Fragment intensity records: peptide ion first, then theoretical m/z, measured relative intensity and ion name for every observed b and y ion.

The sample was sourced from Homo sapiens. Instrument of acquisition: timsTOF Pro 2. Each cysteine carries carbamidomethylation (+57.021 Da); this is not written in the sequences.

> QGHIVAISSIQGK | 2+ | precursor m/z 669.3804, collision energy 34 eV
[323.146]=78 = b(3)
[436.230]=78 = b(4)
[445.277]=43 = y(4)
[535.299]=57 = b(5)
[619.341]=100 = y(6)
[719.420]=71 = b(7)
[732.425]=85 = y(7)
[803.462]=63 = y(8)
[902.531]=98 = y(9)
[1015.615]=85 = y(10)
[1134.627]=78 = b(11)

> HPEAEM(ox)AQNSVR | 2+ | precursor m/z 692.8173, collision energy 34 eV
[235.119]=54 = b(2)
[435.199]=82 = b(4)
[821.393]=46 = y(7)
[950.436]=100 = y(8)
[1210.516]=84 = b(11)

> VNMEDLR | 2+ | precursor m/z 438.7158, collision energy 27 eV
[214.119]=49 = b(2)
[288.203]=41 = y(2)
[403.230]=44 = y(3)
[532.273]=51 = y(4)
[663.313]=100 = y(5)
[777.356]=34 = y(6)

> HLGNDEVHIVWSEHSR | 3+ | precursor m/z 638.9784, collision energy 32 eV
[251.150]=73 = b(2)
[666.284]=84 = b(6)
[765.353]=75 = b(7)
[801.364]=47 = y(6)
[832.892]=100 = y(14)++
[900.432]=62 = y(7)
[902.411]=37 = b(8)
[1013.516]=49 = y(8)
[1150.575]=27 = y(9)

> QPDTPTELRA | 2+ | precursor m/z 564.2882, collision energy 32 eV
[488.283]=79 = y(4)
[589.330]=36 = y(5)
[686.383]=100 = y(6)
[769.336]=49 = b(7)
[787.431]=32 = y(7)
[882.420]=37 = b(8)
[902.458]=54 = y(8)

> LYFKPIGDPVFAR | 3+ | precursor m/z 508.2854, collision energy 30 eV
[393.224]=87 = y(3)
[492.293]=48 = y(4)
[550.317]=100 = y(10)++
[589.346]=43 = y(5)
[649.371]=76 = b(5)
[704.373]=71 = y(6)
[705.382]=83 = y(12)++
[761.394]=84 = y(7)
[762.455]=85 = b(6)
[874.478]=20 = y(8)
[934.503]=62 = b(8)
[971.531]=32 = y(9)

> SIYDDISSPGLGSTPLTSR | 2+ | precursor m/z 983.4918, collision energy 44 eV
[262.151]=47 = y(2)
[363.199]=55 = y(3)
[573.336]=46 = y(5)
[594.241]=78 = b(5)
[674.383]=46 = y(6)
[707.325]=67 = b(6)
[761.415]=53 = y(7)
[818.437]=29 = y(8)
[881.389]=100 = b(8)
[988.542]=55 = y(10)
[1035.463]=42 = b(10)
[1085.595]=95 = y(11)
[1148.547]=59 = b(11)
[1172.627]=47 = y(12)
[1205.568]=26 = b(12)
[1259.659]=20 = y(13)
[1372.743]=43 = y(14)
[1393.648]=80 = b(14)
[1487.770]=42 = y(15)
[1603.785]=56 = b(16)

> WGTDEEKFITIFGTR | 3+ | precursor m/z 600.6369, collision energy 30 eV
[333.188]=75 = y(3)
[345.156]=51 = b(3)
[423.685]=78 = b(7)++
[460.183]=50 = b(4)
[480.257]=83 = y(4)
[497.219]=51 = b(8)++
[593.341]=48 = y(5)
[606.343]=49 = y(10)++
[660.827]=31 = b(11)++
[694.388]=100 = y(6)
[718.268]=24 = b(6)
[778.901]=73 = y(13)++
[807.412]=54 = y(14)++
[807.472]=41 = y(7)
[846.363]=40 = b(7)
[954.541]=32 = y(8)
[993.431]=21 = b(8)
[1082.636]=15 = y(9)
[1106.515]=22 = b(9)
[1455.748]=35 = y(12)

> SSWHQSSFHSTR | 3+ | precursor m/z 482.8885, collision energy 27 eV
[250.632]=100 = y(4)++
[363.199]=57 = y(3)
[367.683]=88 = y(6)++
[411.199]=73 = y(7)++
[475.228]=99 = y(8)++
[500.258]=67 = y(4)
[543.757]=77 = y(9)++
[636.797]=47 = y(10)++
[647.326]=38 = y(5)
[680.313]=54 = y(11)++
[734.358]=34 = y(6)
[821.390]=59 = y(7)
[947.401]=33 = b(8)
[949.449]=26 = y(8)

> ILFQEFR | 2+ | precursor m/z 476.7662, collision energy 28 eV
[322.187]=26 = y(2)
[451.230]=24 = y(3)
[579.289]=44 = y(4)
[726.357]=100 = y(5)
[839.441]=40 = y(6)

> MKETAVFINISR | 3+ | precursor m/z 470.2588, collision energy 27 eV
[260.143]=26 = b(2)
[262.151]=23 = y(2)
[375.235]=21 = y(3)
[489.278]=100 = y(4)
[561.270]=57 = b(5)
[602.362]=22 = y(5)
[660.339]=32 = b(6)
[749.430]=26 = y(6)
[807.407]=65 = b(7)